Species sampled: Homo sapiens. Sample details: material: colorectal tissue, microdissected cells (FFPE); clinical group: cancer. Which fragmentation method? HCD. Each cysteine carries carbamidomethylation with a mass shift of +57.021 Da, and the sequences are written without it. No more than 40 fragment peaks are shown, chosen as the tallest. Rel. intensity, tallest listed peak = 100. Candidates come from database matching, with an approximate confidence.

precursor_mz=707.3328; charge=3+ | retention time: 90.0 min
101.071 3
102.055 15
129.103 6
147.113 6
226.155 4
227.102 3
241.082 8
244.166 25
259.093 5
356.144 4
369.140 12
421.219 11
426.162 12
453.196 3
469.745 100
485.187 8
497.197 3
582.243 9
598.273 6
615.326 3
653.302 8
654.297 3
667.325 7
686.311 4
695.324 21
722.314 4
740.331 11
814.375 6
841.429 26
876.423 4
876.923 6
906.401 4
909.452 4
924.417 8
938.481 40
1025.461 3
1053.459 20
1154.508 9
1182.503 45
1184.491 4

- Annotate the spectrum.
  147.113  y1
244.166  y2
841.429  y7
421.219  y7++
938.481  y8
469.745  y8++
876.423  y16++
241.082  b2
369.140  b3
426.162  b4
497.197  b5
653.302  b6
740.331  b7
924.417  b9
1053.459  b10
1182.503  b11
129.103  y1-H2O
226.155  y2-H2O
722.314  b7-H2O
906.401  b9-H2O
1025.461  a10
1154.508  a11
227.102  int. EP
259.093  int. EE
356.144  int. EEP
453.196  int. EEPP
485.187  int. PEEE
582.243  int. PPEEE
598.273  int. PEEEI
695.324  int. PPEEEI
101.071  imm. Q
102.055  imm. E
876.923  y16++ isotope

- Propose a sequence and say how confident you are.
  [Gln->pyro-Glu]-QEQGARSPSEEPPEEEIPK
Confidence: 99%